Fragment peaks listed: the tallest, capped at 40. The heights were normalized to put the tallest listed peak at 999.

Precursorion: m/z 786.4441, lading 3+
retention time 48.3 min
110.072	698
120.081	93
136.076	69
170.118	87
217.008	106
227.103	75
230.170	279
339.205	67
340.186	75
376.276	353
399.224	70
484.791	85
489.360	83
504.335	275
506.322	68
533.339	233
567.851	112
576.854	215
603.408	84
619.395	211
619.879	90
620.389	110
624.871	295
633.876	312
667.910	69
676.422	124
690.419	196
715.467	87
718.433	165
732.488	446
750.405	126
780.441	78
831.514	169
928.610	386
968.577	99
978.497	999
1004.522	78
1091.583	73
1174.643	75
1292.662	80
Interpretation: [+229.1629]-YLILPVHSNIPMMDQK[+229.1629] 99%
Mods: a TMT 6/10/11-plex tag on the N-terminus and a TMT 6/10/11-plex tag on K16
Calculated monoisotopic mass: 2356.3053 Da
Precursor mass error: +2.2 ppm
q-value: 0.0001
Protein: ATP-dependent RNA helicase DHX30 (Dhx30, Q5BJS0)
Protein's organism: Rattus norvegicus
Precursor neutral mass: 2356.310 Da
Fragment annotation: y1 +K[+229.1629] (376.276), y2 +Q (504.335), y4 +MD (750.405), y6 +PM (978.497), y7 +I (1091.583), y9 +SN (1292.662), b2 +[+229.1629]-YL (506.322), b4 +IL (732.488), b6 +PV (928.610), b7++ +H (533.339), b8++ +S (576.854), b9++ +N (633.876), b10++ +I (690.419), b8-H2O++ (567.851), b9-H2O++ (624.871), precursor-H2O+++ (780.441), Imm-H (110.072), Imm-Y (136.076), whole tag (230.170)

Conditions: The sample material stems from Rattus norvegicus. The sample: material: adenohypophysis; multiplexed conditions: negative control and GnRH (gonadorelin) treated. Proteolytic enzyme: trypsin. The peptide ions were fragmented by HCD; the mass spectrometer was Q Exactive HF.